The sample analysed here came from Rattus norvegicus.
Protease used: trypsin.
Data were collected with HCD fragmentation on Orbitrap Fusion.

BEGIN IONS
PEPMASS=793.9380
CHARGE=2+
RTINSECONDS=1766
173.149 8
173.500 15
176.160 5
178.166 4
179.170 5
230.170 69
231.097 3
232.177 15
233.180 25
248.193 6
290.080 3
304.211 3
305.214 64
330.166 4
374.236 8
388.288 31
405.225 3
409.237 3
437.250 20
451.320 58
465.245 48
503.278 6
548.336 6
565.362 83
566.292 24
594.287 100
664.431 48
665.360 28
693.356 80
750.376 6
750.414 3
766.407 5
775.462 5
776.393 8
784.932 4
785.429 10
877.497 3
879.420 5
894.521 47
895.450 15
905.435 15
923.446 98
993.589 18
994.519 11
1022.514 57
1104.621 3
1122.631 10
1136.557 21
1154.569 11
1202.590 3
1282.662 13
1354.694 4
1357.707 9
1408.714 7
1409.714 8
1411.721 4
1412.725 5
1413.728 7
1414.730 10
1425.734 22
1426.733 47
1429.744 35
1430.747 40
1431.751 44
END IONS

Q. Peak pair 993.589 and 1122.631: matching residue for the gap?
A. Taking the difference yields 129.042, in agreement with glutamate (E), residue mass 129.043.

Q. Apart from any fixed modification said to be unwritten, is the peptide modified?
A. Yes, report a TMTpro tag on the N-terminus, carbamidomethylation on C1 and a TMTpro tag on K8.

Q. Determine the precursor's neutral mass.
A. Mass (neutral) 1585.861 Da, computed as (m/z − 1.00728) × 2.

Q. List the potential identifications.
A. [+304.2071]-C[+57.0215]EVTEVNK[+304.2071] (very high, 99%)

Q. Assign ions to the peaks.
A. y1 451.320 | y2 565.362 | y3 664.431 | y5 894.521 | y6 993.589 | y7 1122.631 | b1 465.245 | b2 594.287 | b3 693.356 | b5 923.446 | b6 1022.514 | b7 1136.557 | y2-NH3 548.336 | y4-H2O 775.462 | y5-NH3 877.497 | y7-H2O 1104.621 | b4-H2O 776.393 | b5-H2O 905.435 | a1 437.250 | a2 566.292 | a3 665.360 | a5 895.450 | a6 994.519 | p-H2O²⁺ 784.932 | p-NH3²⁺ 785.429 | internal TE 231.097 | internal EVT 330.166 | intact tag 305.214

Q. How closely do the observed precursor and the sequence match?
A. Referenced to the computed m/z of 793.9388, the error is -1.0 ppm.